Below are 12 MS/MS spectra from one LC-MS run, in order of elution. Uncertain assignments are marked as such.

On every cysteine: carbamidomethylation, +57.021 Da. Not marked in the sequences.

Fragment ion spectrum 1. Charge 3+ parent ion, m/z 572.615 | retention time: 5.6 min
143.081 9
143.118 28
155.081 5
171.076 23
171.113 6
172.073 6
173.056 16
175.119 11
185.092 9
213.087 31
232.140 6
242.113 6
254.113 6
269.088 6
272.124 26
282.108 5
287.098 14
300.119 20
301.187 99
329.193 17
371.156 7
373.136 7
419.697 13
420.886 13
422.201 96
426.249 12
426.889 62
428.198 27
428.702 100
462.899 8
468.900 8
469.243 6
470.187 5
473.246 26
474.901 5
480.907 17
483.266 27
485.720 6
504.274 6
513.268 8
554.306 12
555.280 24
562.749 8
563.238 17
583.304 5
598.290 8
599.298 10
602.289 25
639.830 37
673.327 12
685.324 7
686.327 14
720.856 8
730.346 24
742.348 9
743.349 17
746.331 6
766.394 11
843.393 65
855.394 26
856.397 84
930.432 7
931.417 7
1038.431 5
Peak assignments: nothing assigned
Candidates, best first: no reliable match
Neutral mass: 1714.823 Da

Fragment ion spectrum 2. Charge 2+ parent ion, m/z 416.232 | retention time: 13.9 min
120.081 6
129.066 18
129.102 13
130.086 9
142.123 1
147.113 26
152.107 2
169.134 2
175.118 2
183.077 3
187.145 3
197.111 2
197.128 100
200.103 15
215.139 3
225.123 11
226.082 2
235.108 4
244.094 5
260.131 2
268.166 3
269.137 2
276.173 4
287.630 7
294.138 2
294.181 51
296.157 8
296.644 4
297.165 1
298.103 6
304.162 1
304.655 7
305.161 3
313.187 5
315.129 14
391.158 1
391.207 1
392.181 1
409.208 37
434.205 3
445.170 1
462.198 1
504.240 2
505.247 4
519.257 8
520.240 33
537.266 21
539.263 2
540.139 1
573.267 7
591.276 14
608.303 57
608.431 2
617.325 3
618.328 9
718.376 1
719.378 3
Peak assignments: nothing assigned
Candidates, best first: no confident match
Neutral mass: 830.449 Da

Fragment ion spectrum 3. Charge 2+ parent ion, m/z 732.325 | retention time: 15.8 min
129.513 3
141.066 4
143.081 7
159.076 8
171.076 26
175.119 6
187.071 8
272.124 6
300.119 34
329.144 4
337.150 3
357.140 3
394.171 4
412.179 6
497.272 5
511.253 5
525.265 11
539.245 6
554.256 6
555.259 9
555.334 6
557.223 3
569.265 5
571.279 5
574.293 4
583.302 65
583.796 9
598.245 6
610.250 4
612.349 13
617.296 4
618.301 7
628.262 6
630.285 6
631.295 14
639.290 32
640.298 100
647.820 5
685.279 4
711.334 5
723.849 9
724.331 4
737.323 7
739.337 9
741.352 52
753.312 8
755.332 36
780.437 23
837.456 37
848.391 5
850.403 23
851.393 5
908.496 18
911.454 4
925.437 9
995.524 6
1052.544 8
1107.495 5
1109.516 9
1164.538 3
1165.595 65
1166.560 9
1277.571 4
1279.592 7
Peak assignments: nothing assigned
Candidates, best first: unassigned
Neutral mass: 1462.635 Da

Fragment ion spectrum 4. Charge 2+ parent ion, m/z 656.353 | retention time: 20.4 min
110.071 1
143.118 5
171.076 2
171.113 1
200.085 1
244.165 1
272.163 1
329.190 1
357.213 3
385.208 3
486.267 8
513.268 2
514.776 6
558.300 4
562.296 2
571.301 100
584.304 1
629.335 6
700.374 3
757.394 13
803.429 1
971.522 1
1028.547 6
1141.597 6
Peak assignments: nothing assigned
Candidates, best first: unassigned
Neutral mass: 1310.691 Da

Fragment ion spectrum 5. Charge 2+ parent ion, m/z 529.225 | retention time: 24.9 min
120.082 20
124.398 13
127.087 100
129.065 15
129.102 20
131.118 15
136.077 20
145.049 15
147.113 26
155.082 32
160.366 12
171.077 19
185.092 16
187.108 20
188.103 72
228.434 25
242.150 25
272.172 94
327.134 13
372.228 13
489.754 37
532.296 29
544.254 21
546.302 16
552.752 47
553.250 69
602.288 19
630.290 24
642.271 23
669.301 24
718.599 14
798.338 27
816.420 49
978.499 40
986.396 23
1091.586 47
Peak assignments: nothing assigned
Candidates, best first: unknown
Neutral mass: 1056.435 Da

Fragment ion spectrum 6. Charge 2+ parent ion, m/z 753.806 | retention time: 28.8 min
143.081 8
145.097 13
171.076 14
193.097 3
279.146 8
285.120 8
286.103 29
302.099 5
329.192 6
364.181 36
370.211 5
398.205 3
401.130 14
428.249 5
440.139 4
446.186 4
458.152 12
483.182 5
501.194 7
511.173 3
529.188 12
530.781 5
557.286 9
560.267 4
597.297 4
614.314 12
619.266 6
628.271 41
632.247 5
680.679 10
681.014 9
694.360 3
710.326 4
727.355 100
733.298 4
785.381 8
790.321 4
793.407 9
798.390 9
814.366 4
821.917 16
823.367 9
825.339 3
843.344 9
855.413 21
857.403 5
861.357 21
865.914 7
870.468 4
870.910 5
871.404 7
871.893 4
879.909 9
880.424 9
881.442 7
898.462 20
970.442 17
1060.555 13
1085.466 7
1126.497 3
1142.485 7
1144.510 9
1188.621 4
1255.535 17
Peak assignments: nothing assigned
Candidates, best first: no peptide assigned
Neutral mass: 1505.597 Da

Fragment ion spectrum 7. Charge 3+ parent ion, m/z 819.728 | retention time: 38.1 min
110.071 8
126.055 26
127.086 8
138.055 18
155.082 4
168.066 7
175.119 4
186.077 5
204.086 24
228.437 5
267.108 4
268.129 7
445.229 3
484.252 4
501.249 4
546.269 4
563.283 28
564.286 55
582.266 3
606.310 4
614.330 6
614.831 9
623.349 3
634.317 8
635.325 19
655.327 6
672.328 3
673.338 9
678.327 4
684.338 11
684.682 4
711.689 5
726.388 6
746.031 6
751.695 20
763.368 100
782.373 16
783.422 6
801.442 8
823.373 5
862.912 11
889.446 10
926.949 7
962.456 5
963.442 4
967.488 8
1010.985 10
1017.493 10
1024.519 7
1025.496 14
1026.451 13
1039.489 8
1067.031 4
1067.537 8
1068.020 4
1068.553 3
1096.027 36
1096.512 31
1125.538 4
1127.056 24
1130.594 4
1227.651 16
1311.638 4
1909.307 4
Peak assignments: nothing assigned
Candidates, best first: no reliable match
Neutral mass: 2456.162 Da

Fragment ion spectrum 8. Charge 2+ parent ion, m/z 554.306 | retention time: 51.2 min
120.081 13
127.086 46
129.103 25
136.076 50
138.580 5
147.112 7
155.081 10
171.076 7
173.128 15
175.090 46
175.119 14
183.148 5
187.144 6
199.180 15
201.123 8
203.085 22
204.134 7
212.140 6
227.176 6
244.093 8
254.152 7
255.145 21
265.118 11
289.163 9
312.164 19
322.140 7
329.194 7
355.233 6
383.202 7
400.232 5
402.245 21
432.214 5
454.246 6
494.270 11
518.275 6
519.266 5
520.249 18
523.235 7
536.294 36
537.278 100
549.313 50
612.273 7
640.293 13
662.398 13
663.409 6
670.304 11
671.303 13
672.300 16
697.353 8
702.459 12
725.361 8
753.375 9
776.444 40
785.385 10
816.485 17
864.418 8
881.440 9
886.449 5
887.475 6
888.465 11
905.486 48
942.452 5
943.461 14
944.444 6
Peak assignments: nothing assigned
Candidates, best first: no peptide assigned
Neutral mass: 1106.597 Da

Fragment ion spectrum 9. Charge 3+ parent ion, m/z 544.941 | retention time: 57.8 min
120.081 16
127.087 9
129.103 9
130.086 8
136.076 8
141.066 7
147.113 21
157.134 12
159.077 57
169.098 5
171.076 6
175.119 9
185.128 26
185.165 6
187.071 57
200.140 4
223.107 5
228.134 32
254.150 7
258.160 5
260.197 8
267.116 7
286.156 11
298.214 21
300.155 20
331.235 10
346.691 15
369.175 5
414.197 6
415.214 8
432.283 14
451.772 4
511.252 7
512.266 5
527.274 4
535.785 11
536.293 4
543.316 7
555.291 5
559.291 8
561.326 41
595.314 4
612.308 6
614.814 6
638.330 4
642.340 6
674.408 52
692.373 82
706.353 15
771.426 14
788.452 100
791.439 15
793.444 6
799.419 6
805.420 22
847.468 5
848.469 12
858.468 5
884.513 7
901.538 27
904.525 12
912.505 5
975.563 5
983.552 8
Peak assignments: nothing assigned
Candidates, best first: none found
Neutral mass: 1631.801 Da
Seems to contain ions of: DALNIETAIK [z=2] - 147.113 y1, 187.071 b2, 260.197 y2, 300.155 b3, 331.235 y3, 414.197 b4, 432.283 y4, 561.326 y5, 674.408 y6, 788.452 y7, 901.538 y8

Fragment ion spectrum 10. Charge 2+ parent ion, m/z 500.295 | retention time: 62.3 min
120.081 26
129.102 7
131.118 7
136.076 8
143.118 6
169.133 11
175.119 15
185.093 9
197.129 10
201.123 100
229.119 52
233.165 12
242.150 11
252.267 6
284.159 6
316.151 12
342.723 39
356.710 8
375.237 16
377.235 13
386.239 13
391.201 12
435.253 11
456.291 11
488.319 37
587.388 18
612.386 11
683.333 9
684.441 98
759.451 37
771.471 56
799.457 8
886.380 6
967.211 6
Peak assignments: 175.119 y1, 375.237 y3, 488.319 y4, 587.388 y5, 684.441 y6, 342.723 y6^2, 771.471 y7, 386.239 y7^2, 229.119 b2, 316.151 b3, 377.235 y7-H2O^2, 201.123 a2, 169.133 PV-CO internal, 185.093 SP internal, 197.129 PV internal, 284.159 SPV internal
Candidates, best first:
#1 DLSPVLSIR, 98%
Chemical formula: C44H78N12O14
Matched intensity: 71%
Neutral mass: 998.575 Da

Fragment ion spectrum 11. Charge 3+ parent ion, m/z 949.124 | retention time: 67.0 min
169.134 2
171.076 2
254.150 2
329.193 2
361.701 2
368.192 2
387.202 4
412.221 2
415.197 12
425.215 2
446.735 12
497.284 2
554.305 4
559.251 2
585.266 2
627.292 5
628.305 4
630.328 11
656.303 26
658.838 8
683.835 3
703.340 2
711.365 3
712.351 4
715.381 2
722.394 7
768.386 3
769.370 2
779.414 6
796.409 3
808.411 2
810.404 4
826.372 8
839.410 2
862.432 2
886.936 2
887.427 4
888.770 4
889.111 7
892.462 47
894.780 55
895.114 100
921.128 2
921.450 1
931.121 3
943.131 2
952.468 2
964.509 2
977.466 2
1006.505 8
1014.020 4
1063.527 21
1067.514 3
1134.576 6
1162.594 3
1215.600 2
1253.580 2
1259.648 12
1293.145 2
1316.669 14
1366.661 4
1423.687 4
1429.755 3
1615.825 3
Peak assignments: 1006.505 y8, 1063.527 y9, 1259.648 y11, 630.328 y11^2, 712.351 b6, 943.131 parent-H2O^3
Candidates, best first:
#1 AHEFLNPLFWDSEVPGTSLWQSER, 35%
#2 AHEFLNPLFWDSEPVGTSLWQSER, 15%
The order of two neighbouring residues is in doubt.
Neutral mass: 2844.350 Da

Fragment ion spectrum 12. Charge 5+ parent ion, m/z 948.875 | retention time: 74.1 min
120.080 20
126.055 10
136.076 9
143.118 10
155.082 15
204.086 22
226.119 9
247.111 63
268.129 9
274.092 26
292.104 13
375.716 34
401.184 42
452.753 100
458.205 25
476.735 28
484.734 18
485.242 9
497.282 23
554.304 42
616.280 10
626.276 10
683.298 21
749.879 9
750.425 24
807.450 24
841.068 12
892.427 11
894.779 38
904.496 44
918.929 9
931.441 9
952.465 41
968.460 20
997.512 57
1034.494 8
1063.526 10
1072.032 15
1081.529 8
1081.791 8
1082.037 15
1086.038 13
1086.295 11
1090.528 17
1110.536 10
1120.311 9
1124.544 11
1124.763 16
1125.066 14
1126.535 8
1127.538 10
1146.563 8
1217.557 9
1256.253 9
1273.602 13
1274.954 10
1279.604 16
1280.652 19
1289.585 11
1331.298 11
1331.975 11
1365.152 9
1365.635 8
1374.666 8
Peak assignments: nothing assigned
Candidates, best first: unassigned
Neutral mass: 4739.339 Da

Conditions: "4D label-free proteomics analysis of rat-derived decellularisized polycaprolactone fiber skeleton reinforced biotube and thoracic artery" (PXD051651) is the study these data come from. The sample was taken from Rattus norvegicus. Experimental condition: material: decellularized polycaprolactone fiber reinforced biotube. Enzyme: trypsin. Run on Orbitrap Fusion, fragmented with HCD.